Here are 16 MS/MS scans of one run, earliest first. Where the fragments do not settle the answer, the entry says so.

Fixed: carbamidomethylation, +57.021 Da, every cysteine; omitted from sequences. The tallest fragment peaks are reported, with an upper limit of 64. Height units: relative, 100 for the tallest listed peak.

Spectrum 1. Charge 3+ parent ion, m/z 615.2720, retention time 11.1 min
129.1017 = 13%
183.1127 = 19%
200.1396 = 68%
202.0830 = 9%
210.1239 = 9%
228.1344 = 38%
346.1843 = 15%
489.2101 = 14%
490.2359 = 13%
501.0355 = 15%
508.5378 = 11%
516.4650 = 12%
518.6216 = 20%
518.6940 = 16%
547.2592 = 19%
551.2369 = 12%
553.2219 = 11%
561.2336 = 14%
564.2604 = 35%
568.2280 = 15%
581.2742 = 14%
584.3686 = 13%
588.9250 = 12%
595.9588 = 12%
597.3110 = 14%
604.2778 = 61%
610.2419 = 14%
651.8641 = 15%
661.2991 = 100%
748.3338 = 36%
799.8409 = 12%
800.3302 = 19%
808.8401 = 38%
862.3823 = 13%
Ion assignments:
346.1843,y4
490.2359,y6
547.2592,y7
604.2778,y8
661.2991,y9
748.3338,y10
862.3823,y12
808.8401,y24²⁺
228.1344,b2
799.8409,y24-H2O²⁺
800.3302,y24-NH3²⁺
210.1239,b2-H2O
200.1396,a2
202.0830,internal GGS
Likeliest peptide: QVPGGGGGGGSGGGGGSGGGGSGGGR (highly likely)

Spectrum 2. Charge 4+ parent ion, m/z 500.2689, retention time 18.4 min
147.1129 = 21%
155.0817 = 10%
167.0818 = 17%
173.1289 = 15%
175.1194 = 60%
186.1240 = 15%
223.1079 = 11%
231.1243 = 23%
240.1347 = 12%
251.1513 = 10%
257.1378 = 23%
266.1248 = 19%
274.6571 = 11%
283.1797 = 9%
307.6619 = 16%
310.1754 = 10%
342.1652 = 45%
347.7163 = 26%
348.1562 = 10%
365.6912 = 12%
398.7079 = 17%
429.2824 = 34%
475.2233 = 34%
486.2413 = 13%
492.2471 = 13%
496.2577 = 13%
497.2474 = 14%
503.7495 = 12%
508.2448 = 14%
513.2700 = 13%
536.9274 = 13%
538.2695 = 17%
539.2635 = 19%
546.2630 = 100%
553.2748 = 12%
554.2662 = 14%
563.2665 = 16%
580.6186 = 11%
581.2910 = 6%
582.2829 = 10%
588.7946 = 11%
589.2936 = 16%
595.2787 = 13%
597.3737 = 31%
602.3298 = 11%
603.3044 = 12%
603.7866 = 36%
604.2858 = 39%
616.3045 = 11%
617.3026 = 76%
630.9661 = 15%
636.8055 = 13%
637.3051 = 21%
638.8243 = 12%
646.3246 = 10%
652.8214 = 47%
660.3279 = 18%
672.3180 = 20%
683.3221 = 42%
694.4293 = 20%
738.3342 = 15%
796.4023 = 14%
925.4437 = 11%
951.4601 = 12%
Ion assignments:
147.1129,y1
429.2824,y4
597.3737,y6
694.4293,y7
347.7163,y7²⁺
951.4601,b9
553.2748,b11²⁺
588.7946,b12²⁺
617.3026,b13²⁺
652.8214,b14²⁺
589.2936,b12²⁺ M+1
Likeliest peptide: ASLEAHRDAPGAGAPPAPGKK (highly likely)
Another precursor seems to contribute: HQKHQAFEAELHANADR [z=4] - y1 175.1194, b2 266.1248, y4 475.2233, y5 546.2630, y6 683.3221, y7 796.4023, y8 925.4437

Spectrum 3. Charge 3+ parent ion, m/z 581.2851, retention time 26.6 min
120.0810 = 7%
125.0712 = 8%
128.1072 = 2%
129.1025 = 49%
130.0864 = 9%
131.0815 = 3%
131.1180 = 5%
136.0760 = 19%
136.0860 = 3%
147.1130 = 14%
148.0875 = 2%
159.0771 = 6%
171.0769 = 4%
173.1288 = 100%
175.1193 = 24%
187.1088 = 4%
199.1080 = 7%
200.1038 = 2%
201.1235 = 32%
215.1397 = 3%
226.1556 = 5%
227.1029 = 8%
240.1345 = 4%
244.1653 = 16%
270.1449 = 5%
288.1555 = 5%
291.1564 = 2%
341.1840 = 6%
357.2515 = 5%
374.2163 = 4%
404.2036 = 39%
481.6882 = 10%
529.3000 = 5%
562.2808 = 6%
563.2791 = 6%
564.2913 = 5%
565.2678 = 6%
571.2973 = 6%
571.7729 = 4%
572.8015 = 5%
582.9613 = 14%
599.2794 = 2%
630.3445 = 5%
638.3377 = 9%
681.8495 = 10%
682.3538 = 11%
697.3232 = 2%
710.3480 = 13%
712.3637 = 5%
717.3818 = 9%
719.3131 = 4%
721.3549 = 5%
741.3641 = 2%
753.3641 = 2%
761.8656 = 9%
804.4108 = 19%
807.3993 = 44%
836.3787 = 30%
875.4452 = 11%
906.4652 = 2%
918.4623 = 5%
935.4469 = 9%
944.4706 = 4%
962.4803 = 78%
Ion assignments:
175.1193,y1
291.1564,y4²⁺
710.3480,y5
807.3993,y6
404.2036,y6²⁺
906.4652,y7
721.3549,b6
836.3787,b7
935.4469,b8
199.1080,b2-NH3
136.0760,imm(Y)
Likeliest peptide: KSVQYDDVPEYKDR (highly likely)

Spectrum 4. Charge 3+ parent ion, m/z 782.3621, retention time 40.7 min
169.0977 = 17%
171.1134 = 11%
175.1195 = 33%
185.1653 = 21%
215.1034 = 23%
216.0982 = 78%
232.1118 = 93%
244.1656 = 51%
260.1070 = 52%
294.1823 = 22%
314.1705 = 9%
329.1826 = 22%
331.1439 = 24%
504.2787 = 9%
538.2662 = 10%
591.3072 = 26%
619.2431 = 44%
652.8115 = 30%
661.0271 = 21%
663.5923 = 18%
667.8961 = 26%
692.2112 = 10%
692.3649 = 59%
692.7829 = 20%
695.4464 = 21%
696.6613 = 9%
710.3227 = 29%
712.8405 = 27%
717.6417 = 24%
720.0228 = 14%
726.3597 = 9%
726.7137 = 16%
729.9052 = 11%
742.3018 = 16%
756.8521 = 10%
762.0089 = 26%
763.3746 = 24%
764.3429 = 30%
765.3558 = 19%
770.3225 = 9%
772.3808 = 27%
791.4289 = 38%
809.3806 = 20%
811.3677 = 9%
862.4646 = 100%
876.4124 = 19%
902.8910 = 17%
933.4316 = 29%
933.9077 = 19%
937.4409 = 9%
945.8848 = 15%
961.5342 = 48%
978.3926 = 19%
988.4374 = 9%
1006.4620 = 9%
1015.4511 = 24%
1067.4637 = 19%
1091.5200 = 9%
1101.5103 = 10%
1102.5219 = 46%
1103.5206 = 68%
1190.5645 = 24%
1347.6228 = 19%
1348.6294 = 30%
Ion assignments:
504.2787,y5
591.3072,y6
692.3649,y7
791.4289,y8
862.4646,y9
961.5342,y10
260.1070,b2
331.1439,b3
619.2431,b11²⁺
692.7829,b12²⁺
232.1118,a2
216.0982,internal ASG
Likeliest peptide: CVASGKM(+15.99)DENEFVAVTSTNAAK (highly likely)

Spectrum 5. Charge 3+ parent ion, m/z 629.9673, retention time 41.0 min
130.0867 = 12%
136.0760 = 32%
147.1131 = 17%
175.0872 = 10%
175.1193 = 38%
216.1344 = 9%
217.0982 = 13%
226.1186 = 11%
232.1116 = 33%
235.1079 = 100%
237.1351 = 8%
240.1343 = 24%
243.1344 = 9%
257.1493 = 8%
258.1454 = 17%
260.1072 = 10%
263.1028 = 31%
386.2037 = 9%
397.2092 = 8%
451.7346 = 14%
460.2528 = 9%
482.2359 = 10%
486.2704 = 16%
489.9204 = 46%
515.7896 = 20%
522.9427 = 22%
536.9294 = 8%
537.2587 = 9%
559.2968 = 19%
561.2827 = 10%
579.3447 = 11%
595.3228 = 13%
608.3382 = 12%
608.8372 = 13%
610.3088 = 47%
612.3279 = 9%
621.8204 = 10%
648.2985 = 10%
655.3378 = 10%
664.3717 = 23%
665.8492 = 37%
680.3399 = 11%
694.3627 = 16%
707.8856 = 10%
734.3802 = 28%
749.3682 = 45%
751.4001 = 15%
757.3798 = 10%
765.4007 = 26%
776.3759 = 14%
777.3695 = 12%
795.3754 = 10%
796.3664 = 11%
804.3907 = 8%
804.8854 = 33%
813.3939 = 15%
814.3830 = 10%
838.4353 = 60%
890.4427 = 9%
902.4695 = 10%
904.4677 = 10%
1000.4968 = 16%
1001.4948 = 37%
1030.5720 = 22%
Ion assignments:
147.1131,y1
776.3759,y6
904.4677,y7
655.3378,y10²⁺
749.3682,y12²⁺
813.3939,y13²⁺
263.1028,b2
130.0867,y1-NH3
258.1454,y2-NH3
386.2037,y3-H2O
804.3907,y13-H2O²⁺
804.8854,y13-NH3²⁺
235.1079,a2
136.0760,imm(Y)
Likeliest peptide: DFQGMLEYKKEDEQK (highly likely)

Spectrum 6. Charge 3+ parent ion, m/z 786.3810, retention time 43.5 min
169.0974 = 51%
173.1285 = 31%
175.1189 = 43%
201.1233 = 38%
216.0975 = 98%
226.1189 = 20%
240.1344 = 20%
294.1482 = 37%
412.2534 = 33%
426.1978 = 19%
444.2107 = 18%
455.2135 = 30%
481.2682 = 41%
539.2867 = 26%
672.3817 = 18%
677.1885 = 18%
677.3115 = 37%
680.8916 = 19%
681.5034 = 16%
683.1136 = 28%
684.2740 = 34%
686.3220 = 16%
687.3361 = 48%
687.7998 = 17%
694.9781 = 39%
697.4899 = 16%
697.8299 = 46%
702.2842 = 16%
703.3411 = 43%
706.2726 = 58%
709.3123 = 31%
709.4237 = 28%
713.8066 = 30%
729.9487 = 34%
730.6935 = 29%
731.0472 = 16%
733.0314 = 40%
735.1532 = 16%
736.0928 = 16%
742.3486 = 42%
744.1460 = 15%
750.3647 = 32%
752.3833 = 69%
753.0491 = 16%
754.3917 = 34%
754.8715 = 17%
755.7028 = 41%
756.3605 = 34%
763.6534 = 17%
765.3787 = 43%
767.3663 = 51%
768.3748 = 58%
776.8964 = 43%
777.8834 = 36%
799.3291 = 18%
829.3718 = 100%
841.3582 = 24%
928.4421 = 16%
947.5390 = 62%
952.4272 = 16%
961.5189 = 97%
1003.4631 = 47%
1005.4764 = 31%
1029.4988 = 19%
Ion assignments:
294.1482,y2
742.3486,y6
829.3718,y7
928.4421,y8
1029.4988,y9
444.2107,b5
765.3787,y7-CH4SO
226.1189,b3-H2O
426.1978,b5-H2O
539.2867,b6-H2O
756.3605,b16-NH3²⁺
Likeliest peptide: AATEALGEKSPDSATVSGYDIM(+15.99)K (highly likely)

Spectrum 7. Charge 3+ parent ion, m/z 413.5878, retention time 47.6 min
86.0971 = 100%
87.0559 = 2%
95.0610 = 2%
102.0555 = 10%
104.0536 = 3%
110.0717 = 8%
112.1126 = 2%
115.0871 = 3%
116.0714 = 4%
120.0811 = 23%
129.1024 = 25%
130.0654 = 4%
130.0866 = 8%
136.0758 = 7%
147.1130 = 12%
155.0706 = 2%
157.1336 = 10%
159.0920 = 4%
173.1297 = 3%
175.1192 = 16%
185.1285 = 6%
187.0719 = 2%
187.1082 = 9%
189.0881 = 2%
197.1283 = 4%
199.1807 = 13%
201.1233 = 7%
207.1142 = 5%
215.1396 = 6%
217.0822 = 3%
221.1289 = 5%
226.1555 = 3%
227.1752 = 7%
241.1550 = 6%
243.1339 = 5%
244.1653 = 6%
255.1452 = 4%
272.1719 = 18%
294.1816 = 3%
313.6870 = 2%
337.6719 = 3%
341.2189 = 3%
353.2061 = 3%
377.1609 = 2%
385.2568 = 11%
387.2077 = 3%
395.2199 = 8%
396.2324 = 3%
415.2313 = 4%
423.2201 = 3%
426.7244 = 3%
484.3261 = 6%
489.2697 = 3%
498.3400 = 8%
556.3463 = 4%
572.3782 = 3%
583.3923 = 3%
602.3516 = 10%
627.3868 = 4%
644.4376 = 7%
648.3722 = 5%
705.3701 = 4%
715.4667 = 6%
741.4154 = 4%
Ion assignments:
175.1192,y1
272.1719,y2
385.2568,y3
498.3400,y4
627.3868,y5
741.4154,b7
255.1452,y2-NH3
86.0971,imm(L/I)
102.0555,imm(E)
Likeliest peptide: IKAIGEELLPR (almost certain)

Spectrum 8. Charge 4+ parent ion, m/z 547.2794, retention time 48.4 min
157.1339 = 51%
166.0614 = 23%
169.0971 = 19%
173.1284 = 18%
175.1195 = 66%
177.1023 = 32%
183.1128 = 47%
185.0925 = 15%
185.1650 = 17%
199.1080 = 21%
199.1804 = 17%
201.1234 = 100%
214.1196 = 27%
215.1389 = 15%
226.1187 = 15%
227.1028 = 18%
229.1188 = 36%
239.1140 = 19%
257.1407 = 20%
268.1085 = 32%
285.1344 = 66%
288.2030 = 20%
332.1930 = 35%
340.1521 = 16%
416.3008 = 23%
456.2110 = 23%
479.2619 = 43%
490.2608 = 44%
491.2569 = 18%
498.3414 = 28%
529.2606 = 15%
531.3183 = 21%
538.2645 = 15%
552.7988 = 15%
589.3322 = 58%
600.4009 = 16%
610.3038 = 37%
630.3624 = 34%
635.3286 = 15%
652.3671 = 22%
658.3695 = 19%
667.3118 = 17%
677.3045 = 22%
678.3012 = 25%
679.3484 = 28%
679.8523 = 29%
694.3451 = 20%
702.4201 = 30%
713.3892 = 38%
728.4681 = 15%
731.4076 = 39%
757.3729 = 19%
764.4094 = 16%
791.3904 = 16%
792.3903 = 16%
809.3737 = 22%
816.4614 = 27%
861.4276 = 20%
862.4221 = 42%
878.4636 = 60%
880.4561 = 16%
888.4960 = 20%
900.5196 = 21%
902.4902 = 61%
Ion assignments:
416.3008,y3
531.3183,y4
816.4614,y7
229.1188,b2
340.1521,b3-H2O
677.3045,b12-NH3²⁺
201.1234,a2
Likeliest peptide: EVEMGPFKHTVDDGLDIRK (about even)

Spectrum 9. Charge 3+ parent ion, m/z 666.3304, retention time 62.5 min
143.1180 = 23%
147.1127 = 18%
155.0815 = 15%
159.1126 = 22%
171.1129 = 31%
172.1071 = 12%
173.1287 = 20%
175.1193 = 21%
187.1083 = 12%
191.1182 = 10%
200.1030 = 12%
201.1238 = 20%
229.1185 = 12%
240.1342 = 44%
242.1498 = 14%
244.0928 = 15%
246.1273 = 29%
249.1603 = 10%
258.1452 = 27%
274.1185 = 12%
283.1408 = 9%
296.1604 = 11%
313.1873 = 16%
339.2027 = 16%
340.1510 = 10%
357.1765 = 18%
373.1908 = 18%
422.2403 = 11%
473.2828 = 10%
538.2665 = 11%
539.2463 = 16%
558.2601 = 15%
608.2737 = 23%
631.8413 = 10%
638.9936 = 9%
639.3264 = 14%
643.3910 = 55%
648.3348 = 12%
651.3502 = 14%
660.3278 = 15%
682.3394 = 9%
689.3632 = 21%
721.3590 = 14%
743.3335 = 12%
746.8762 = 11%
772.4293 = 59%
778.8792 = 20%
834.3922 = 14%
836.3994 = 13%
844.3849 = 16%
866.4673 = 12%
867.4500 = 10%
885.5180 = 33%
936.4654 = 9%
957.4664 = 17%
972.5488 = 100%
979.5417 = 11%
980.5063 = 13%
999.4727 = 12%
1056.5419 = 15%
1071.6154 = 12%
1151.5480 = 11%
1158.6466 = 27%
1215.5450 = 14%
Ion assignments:
147.1127,y1
689.3632,y6
836.3994,y7
999.4727,y8
1215.5450,y10
608.2737,y10²⁺
721.3590,y12²⁺
778.8792,y13²⁺
200.1030,b2
313.1873,b3
1151.5480,y10-CH4SO
746.8762,y13-CH4SO²⁺
834.3922,y14-NH3²⁺
296.1604,b3-NH3
538.2665,b5-H2O
539.2463,b5-NH3
651.3502,b6-H2O
980.5063,b9-H2O
172.1071,a2
660.3278,precursor-H2O³⁺
357.1765,internal LQD
Likeliest peptide: QALQDLLSEYM(+15.99)NNTGRK (almost certain)
Another precursor seems to contribute: VASVSLEGLNLAR [z=2] - b2 171.1129, y1 175.1193, b3 258.1452, y4 473.2828, y6 643.3910, y7 772.4293, y8 885.5180, y9 972.5488, y10 1071.6154, y11 1158.6466

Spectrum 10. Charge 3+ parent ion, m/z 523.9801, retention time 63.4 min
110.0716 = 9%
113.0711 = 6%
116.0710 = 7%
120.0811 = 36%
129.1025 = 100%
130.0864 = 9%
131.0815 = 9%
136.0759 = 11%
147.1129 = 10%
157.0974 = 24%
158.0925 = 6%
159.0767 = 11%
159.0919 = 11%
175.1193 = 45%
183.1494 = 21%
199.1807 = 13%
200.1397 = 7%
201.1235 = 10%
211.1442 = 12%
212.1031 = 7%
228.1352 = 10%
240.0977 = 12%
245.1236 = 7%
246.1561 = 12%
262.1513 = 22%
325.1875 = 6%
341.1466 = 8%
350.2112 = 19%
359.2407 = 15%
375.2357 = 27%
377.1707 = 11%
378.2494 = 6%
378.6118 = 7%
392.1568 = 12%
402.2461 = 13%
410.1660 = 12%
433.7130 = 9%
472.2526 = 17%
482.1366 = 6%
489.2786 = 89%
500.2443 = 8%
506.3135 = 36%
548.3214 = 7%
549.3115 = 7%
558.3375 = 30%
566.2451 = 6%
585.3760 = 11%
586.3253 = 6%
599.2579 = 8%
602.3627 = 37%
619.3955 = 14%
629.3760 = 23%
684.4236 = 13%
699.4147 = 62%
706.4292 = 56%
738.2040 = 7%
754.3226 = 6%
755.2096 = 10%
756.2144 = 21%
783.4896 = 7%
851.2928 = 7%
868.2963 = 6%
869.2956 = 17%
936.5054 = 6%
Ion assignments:
175.1193,y1
402.2461,y3
558.3375,y5
629.3760,y6
706.4292,y13²⁺
159.0767,b2
158.0925,y1-NH3
131.0815,a2
228.1352,a3
684.4236,internal PLRLGF
120.0811,imm(F)
Likeliest peptide: GTPLRLGFVAGVINR (highly likely)

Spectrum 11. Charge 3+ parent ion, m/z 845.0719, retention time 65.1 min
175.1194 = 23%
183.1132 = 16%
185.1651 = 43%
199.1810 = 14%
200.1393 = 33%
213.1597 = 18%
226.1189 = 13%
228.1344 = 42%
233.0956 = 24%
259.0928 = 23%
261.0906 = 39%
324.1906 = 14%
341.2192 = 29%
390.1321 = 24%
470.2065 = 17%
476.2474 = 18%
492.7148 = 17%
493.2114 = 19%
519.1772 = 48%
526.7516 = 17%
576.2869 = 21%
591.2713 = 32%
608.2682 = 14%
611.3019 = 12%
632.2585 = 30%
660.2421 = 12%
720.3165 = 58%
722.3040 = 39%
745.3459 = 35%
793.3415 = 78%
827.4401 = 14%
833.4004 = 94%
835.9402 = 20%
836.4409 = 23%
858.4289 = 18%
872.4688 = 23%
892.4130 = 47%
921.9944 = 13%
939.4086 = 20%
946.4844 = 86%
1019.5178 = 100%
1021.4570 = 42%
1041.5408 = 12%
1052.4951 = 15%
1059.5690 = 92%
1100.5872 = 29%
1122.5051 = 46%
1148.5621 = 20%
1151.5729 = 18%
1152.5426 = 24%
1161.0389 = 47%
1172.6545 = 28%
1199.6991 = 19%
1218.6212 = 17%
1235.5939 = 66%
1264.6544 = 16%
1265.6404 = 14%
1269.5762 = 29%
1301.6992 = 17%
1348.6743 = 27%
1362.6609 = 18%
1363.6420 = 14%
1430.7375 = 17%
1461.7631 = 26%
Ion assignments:
175.1194,y1
608.2682,y4
722.3040,y5
793.3415,y6
892.4130,y7
1021.4570,y8
1122.5051,y9
1269.5762,y10
1161.0389,y20²⁺
213.1597,b2
1151.5729,b11
576.2869,b11²⁺
1264.6544,b12
1019.5178,b10-NH3
185.1651,a2
226.1189,internal GPA
Likeliest peptide: VLGPAACRNPDIFTEVANCCIR (highly likely)
Another precursor seems to contribute: MEEEILLLEDQNSK [z=2] - b2 261.0906, b3 390.1321, y4 476.2474, b4 519.1772, y5 591.2713, b5 632.2585, y6 720.3165, b6 745.3459, y7 833.4004, b7 858.4289, y8 946.4844, y9 1059.5690, y10 1172.6545, y11 1301.6992, y12 1430.7375

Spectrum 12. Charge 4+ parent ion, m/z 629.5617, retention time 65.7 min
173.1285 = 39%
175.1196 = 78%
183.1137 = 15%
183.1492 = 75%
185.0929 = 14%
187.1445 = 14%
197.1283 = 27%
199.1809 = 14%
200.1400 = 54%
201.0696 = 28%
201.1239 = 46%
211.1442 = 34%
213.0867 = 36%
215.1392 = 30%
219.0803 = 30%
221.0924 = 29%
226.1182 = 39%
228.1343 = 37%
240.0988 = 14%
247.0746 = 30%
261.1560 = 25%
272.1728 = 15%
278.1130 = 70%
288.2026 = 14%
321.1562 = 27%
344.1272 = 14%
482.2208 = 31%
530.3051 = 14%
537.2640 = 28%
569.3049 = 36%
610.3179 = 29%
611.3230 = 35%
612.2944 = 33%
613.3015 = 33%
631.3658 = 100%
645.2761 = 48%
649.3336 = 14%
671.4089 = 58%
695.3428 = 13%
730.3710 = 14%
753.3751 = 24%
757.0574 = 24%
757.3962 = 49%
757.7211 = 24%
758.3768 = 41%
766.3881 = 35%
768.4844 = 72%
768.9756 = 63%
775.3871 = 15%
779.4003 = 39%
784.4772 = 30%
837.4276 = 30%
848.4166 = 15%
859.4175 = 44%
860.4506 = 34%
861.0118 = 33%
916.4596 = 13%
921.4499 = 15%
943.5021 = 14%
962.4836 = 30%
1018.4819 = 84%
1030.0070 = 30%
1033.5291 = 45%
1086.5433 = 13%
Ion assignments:
175.1196,y1
482.2208,y3
645.2761,y4
758.3768,y5
1018.4819,y7
695.3428,y10²⁺
859.4175,y13²⁺
1030.0070,y16²⁺
1086.5433,y17²⁺
757.0574,y18³⁺
247.0746,b2
344.1272,b3
219.0803,a2
757.3962,y18³⁺ M+1
Likeliest peptide: MDPLNNINVDKDKPYLYCFR (almost certain)

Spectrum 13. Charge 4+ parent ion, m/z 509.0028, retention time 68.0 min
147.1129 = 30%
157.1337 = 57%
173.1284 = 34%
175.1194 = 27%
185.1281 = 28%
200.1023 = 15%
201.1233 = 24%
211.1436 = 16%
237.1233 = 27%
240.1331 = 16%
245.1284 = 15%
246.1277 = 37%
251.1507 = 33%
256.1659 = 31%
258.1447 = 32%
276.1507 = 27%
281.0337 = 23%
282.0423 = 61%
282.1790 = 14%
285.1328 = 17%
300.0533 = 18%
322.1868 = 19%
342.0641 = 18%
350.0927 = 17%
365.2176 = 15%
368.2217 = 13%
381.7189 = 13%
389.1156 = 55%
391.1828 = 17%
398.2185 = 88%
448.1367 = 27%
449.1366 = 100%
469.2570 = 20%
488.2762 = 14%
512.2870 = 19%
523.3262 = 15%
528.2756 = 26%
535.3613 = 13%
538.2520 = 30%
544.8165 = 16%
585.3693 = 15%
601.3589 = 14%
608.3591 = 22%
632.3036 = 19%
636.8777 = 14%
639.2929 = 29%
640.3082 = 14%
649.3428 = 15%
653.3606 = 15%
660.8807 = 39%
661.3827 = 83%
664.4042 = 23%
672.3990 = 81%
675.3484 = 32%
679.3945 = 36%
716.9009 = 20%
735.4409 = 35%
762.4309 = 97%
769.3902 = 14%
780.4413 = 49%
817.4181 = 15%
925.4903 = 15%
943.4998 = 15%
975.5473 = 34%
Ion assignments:
147.1129,y1
391.1828,y3
538.2520,y4
639.2929,y5
258.1447,y2-H2O
246.1277,a2
Likeliest peptide: CIKPNDFKFPFTFDEK (highly likely)

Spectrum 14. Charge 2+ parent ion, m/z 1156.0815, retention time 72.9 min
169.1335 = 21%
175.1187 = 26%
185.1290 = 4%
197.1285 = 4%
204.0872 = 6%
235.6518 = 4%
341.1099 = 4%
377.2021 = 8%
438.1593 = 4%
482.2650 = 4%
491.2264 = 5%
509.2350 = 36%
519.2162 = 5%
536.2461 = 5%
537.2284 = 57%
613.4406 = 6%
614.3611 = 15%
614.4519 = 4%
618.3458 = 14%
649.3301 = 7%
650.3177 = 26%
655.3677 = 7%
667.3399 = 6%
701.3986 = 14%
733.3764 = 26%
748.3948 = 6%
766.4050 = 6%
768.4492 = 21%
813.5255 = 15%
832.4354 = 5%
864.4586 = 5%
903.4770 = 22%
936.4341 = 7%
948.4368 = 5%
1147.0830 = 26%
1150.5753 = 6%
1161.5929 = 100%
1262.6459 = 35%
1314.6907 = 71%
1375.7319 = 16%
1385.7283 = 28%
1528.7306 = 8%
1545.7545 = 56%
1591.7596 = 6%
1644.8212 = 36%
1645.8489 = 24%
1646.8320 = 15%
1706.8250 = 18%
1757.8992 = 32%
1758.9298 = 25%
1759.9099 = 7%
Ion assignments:
175.1187,y1
614.3611,y5
701.3986,y6
864.4586,y7
1161.5929,y10
1262.6459,y11
1375.7319,y12
1706.8250,y15
185.1290,b2
936.4341,b9
1150.5753,b11
1147.0830,precursor-H2O²⁺
Likeliest peptide: AILGSYDSELTPAEYSPQLTR (highly likely)

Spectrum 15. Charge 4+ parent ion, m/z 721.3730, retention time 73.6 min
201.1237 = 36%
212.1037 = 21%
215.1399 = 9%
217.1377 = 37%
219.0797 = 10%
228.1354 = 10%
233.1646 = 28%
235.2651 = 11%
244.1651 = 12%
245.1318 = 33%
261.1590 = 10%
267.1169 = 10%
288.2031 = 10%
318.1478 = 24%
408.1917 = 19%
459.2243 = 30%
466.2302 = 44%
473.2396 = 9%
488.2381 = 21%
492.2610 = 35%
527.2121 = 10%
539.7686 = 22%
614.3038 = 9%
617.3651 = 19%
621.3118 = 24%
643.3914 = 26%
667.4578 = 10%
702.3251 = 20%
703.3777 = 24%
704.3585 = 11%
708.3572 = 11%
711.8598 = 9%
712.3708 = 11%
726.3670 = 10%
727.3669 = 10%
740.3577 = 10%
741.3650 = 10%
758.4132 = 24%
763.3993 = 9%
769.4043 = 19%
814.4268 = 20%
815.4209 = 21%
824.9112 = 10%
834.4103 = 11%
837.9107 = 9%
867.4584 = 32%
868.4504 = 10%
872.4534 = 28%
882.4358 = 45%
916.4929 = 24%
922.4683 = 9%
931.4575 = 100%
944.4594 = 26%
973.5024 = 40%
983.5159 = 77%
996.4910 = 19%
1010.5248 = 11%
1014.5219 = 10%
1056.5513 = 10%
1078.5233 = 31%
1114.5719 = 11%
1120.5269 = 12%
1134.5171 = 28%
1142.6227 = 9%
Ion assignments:
488.2381,y4
834.4103,y7
931.4575,y8
466.2302,y8²⁺
1078.5233,y9
539.7686,y9²⁺
318.1478,b3
740.3577,b13²⁺
867.4584,y8-CH4SO
1014.5219,y9-CH4SO
837.9107,b15-NH3²⁺
Likeliest peptide: VAM(+15.99)FLTDSNNIKEVLLFPAM(+15.99)KPEDK (highly likely)

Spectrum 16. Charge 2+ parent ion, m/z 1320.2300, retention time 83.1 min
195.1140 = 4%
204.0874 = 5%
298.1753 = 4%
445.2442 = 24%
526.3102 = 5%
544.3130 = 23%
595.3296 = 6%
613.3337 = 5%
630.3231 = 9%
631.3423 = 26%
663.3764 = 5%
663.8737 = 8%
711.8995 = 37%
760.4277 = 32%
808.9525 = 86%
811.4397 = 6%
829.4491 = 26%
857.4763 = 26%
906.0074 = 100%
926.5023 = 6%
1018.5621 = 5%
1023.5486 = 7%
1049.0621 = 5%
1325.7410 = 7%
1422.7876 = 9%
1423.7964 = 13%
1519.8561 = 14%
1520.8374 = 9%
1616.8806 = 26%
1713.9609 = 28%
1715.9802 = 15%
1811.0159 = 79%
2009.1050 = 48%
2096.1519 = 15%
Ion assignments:
1018.5621,y10
1325.7410,y13
663.3764,y13²⁺
1422.7876,y14
711.8995,y14²⁺
1519.8561,y15
760.4277,y15²⁺
1616.8806,y16
808.9525,y16²⁺
1713.9609,y17
857.4763,y17²⁺
1811.0159,y18
906.0074,y18²⁺
2009.1050,y20
2096.1519,y21
298.1753,b3
445.2442,b4
544.3130,b5
631.3423,b6
829.4491,b8
926.5023,b9
1023.5486,b10
526.3102,b5-H2O
613.3337,b6-H2O
811.4397,b8-H2O
195.1140,internal PP
663.8737,y13²⁺ M+1
1423.7964,y14 M+1
Likeliest peptide: TPVFVSPTPPPPPPPLPSALSTSSLR (highly likely)

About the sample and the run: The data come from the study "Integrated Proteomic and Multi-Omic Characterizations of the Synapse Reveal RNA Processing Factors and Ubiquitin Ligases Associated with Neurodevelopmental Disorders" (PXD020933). Organisms in this study: Homo sapiens and Mus musculus. Recorded for this sample: strain: hiPSC-derived induced neurons; material: induced neurons; time: 3 weeks; extract: postsynaptic density fraction. For digestion, trypsin was used. Instrument: Q Exactive; fragmentation: HCD.